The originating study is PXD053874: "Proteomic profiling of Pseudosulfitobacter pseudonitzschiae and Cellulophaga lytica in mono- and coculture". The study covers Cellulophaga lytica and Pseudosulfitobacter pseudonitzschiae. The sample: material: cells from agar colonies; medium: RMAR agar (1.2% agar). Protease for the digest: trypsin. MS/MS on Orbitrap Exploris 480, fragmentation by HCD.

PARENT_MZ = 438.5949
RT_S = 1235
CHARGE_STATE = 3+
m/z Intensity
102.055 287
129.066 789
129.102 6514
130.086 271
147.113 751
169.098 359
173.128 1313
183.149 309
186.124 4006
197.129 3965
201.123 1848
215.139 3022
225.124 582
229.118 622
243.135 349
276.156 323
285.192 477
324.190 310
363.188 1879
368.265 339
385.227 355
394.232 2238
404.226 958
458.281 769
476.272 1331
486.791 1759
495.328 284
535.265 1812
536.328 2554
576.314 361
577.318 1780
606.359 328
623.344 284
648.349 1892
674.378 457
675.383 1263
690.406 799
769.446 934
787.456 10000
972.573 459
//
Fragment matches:
| m/z | ion |
|---|---|
| 147.113 | y1 |
| 276.156 | y2 |
| 363.188 | y3 |
| 476.272 | y4 |
| 577.318 | y5 |
| 690.406 | y6 |
| 787.456 | y7 |
| 394.232 | y7(2+) |
| 458.281 | y8(2+) |
| 972.573 | y9 |
| 486.791 | y9(2+) |
| 536.328 | y10(2+) |
| 243.135 | b2 |
| 129.102 | y1-H2O |
| 130.086 | y1-NH3 |
| 769.446 | y7-H2O |
| 385.227 | y7-H2O(2+) |
| 225.124 | b2-H2O |
| 324.190 | b3-H2O |
| 606.359 | b6-H2O |
| 102.055 | a1 |
| 215.139 | a2 |
| 173.128 | int LS-CO |
| 186.124 | int GK |
| 201.123 | int LS |
| 285.192 | int VGK |
Top candidate: EIVGKPLTLSEK
Probability correct: 0.99
Modifications: none
Formula: C59H104N14O19
Calculated mass: 1312.7602 Da
Backbone bonds with an ion: 10 of 11
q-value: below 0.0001
Measured neutral mass: 1312.763 Da
Order taken from the database: E1-I2